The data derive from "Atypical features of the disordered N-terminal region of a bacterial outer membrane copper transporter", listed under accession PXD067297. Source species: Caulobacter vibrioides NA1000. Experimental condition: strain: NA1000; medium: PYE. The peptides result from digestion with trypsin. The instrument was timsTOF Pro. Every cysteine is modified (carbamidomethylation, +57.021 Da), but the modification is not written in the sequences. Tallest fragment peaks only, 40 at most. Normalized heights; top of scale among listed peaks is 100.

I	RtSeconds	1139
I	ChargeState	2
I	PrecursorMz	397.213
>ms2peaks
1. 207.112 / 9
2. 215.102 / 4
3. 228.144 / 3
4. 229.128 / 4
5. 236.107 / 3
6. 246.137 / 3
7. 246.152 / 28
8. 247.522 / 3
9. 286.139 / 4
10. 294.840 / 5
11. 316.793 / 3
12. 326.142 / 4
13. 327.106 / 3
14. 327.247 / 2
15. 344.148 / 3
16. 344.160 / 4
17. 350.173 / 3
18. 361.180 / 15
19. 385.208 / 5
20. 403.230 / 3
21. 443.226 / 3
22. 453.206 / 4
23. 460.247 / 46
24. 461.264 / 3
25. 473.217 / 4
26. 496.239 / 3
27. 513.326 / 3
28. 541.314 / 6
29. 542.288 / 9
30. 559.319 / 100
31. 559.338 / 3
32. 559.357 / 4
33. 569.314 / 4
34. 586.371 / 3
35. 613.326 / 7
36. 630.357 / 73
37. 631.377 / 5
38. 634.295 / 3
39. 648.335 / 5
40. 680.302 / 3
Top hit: YAVVDAR - confident, 99%
PTMs: none; Chemical formula: C35H56N10O11; Theoretical neutral mass: 792.4130 Da; Share of listed intensity explained: 80%; Bond coverage: 5 of 6; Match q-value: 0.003; Peptide ends: one end was not made by the enzyme
Fragment matches: a2 = 207.11, int VD = 215.10, y2-H2O = 228.14, y2-NH3 = 229.13, y2 = 246.15, int VDA = 286.14, y3-NH3 = 344.16, y3 = 361.18, int AVVD = 385.21, y4-NH3 = 443.23, y4 = 460.25, y5-H2O = 541.31, y5-NH3 = 542.29, y5 = 559.32, y6-NH3 = 613.33, y6 = 630.36